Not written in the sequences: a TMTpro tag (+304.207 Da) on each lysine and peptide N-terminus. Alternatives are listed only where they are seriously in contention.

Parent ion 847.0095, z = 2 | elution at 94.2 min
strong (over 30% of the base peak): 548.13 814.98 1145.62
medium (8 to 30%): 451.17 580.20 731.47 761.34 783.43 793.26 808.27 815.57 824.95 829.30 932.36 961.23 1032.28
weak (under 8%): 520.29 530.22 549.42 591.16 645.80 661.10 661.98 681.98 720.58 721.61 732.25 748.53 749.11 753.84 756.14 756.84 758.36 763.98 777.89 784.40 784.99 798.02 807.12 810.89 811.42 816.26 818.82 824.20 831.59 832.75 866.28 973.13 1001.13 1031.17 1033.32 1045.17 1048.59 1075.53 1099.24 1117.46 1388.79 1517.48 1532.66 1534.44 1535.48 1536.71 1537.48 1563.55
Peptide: QSAAVAEAIPK (high, 99%)
Modifications: only the fixed ones; Molecular formula: C63[13C]14H131N15[15N]4O22; Precursor error: -1.3 ppm; Share of listed intensity explained: 47%; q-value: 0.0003; Residues whose order the peaks leave open: Q1-A3, A6-E7
Peaks accounted for: y1 (451.17) | y2-H2O (530.22) | y2 (548.13) | b3 (591.16) | y3 (661.10) | b4 (661.98) | b5 (761.34) | y6 (932.36) | b7 (961.23) | b8 (1032.28) | b8 isotope (1033.32) | a9 (1117.46) | b9 (1145.62)

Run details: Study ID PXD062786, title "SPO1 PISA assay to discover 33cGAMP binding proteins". Taxonomy: Bacillus phage SPO1. Recorded for this sample: material: phage-infected cell lysate; extract: soluble protein after heat treatment (PISA); multiplexed conditions: buffer control, 3′3′-cGAMP 200 µM, 3′3′-cGG 200 µM; heat gradient 48–58 °C. Cleaved with trypsin. Setup: Orbitrap Eclipse, CID. Fragment m/z values are accurate only to about 0.5.